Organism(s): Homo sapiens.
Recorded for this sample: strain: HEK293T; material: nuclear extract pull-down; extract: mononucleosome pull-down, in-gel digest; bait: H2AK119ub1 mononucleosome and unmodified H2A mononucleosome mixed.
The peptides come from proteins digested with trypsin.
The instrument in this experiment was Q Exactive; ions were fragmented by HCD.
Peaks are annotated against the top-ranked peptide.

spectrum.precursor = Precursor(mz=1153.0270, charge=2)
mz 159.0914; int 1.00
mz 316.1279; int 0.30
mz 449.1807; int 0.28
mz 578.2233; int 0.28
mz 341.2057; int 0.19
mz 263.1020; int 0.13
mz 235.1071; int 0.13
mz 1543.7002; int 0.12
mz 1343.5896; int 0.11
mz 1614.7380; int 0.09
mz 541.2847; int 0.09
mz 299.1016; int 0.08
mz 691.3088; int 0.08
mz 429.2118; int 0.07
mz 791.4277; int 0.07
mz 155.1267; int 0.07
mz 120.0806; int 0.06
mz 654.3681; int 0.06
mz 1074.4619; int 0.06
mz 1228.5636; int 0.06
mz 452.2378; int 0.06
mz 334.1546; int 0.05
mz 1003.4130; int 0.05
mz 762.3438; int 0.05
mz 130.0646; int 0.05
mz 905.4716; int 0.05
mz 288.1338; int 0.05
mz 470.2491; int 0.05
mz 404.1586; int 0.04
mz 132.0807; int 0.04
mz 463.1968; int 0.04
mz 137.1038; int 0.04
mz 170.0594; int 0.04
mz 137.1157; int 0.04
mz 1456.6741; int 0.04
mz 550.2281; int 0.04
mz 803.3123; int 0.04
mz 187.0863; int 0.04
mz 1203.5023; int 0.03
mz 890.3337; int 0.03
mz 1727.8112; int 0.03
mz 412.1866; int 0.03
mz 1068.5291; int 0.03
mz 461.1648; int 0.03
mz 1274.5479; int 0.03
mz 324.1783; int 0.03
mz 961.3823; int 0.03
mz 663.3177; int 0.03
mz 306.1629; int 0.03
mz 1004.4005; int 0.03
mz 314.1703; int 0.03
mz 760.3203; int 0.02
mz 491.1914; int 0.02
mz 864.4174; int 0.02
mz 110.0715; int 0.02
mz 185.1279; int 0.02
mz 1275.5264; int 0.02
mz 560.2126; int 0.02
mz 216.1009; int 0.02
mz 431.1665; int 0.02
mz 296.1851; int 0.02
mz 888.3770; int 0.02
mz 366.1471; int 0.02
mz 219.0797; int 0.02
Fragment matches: 110.0715 = imm H | 120.0806 = imm F | 137.1157 = y1-H2O | 155.1267 = y1 | 159.0914 = imm W | 185.1279 = int(LA) | 235.1071 = a2 | 263.1020 = b2 | 288.1338 = int(WE-CO) | 314.1703 = int(ELA) | 316.1279 = int(WE) | 324.1783 = y2-NH3 | 334.1546 = int(FW) | 341.2057 = y2 | 429.2118 = int(WEL) | 431.1665 = b3-H2O | 449.1807 = b3 | 452.2378 = y3-H2O | 463.1968 = int(FWE) | 470.2491 = y3 | 541.2847 = y4 | 550.2281 = a4 | 560.2126 = b4-H2O | 578.2233 = b4 | 654.3681 = y5 | 691.3088 = b5 | 762.3438 = b6 | 791.4277 = y6 | 864.4174 = y14++ | 905.4716 = y7 | 1068.5291 = y8 | 1228.5636 = y9 | 1343.5896 = y10 | 1456.6741 = y11 | 1543.7002 = y12 | 1614.7380 = y13 | 1727.8112 = y14
Peptide call: DFWELASLDC[+57.0215]YNHLAEWK[+8.0142] - high
Chemical formula: C100[13C]6H145N23[15N]2O31S | Calculated mass: 2304.0401 Da | Error: -0.3 ppm | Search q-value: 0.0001 | Organism: Homo sapiens | Observed mass: 2304.039 Da | Residues whose order the peaks leave open: D1-F2